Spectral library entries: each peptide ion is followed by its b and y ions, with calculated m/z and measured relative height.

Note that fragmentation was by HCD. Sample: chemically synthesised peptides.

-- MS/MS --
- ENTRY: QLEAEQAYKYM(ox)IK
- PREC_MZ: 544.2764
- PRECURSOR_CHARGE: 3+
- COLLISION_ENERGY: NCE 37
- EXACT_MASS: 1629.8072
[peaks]
(147.113 61) (y1),
(242.150 10) (b2),
(260.197 34) (y2),
(349.699 10) (y5²⁺),
(371.193 5) (b3),
(407.232 29) (y3),
(431.231 15) (y6²⁺),
(466.749 17) (y7²⁺),
(530.778 17) (y8²⁺),
(570.296 100) (y4),
(595.300 24) (y9²⁺),
(630.818 29) (y10²⁺),
(695.340 15) (y11²⁺),
(698.391 51) (y5),
(861.454 46) (y6),
(932.491 41) (y7),
(1060.550 10) (y8),
(1189.592 5) (y9)

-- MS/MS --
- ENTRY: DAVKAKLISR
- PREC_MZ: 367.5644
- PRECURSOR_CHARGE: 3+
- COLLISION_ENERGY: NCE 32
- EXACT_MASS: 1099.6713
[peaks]
(175.119 27) (y1),
(187.071 29) (b2),
(262.151 67) (y2),
(286.140 6) (b3),
(344.229 5) (y6²⁺),
(375.235 100) (y3),
(408.277 40) (y7²⁺),
(414.235 4) (b4),
(457.811 15) (y8²⁺),
(485.272 12) (b5),
(488.319 68) (y4),
(493.329 5) (y9²⁺),
(616.414 44) (y5),
(687.451 91) (y6),
(815.546 12) (y7)

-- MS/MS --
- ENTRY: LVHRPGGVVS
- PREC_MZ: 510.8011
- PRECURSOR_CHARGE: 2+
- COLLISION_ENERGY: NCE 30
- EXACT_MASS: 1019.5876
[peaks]
(106.050 15) (y1),
(205.118 19) (y2),
(213.160 15) (b2),
(350.219 11) (b3),
(359.211 5) (b7²⁺),
(404.725 100) (y8²⁺),
(408.746 48) (b8²⁺),
(454.259 15) (y9²⁺),
(458.280 49) (b9²⁺),
(506.320 16) (b4),
(515.282 14) (y6),
(671.383 20) (y7),
(717.415 4) (b7),
(808.442 59) (y8),
(816.484 63) (b8),
(915.552 6) (b9)

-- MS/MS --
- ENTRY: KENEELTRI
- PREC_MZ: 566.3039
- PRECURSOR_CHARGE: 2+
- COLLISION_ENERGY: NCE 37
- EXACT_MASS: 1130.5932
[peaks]
(132.102 2) (y1),
(258.145 11) (b2),
(288.203 7) (y2),
(389.251 24) (y3),
(500.757 6) (b8²⁺),
(502.335 29) (y4),
(630.273 2) (b5),
(631.377 39) (y5),
(743.357 7) (b6),
(760.420 27) (y6),
(844.405 2) (b7),
(874.463 100) (y7),
(1003.505 98) (y8)

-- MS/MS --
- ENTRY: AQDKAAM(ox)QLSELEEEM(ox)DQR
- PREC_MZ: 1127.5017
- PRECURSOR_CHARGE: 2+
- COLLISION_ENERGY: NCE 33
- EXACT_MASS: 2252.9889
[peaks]
(175.119 14) (y1),
(200.103 27) (b2),
(303.178 100) (y2),
(315.130 23) (b3),
(443.225 18) (b4),
(514.262 50) (b5),
(565.240 5) (y4),
(585.299 32) (b6),
(694.282 14) (y5),
(732.334 14) (b7),
(823.325 18) (y6),
(860.393 5) (b8),
(952.368 18) (y7),
(970.440 18) (y16²⁺),
(973.477 14) (b9),
(1027.954 18) (y17²⁺),
(1065.452 23) (y8),
(1194.494 9) (y9),
(1281.526 36) (y10),
(1394.610 18) (y11)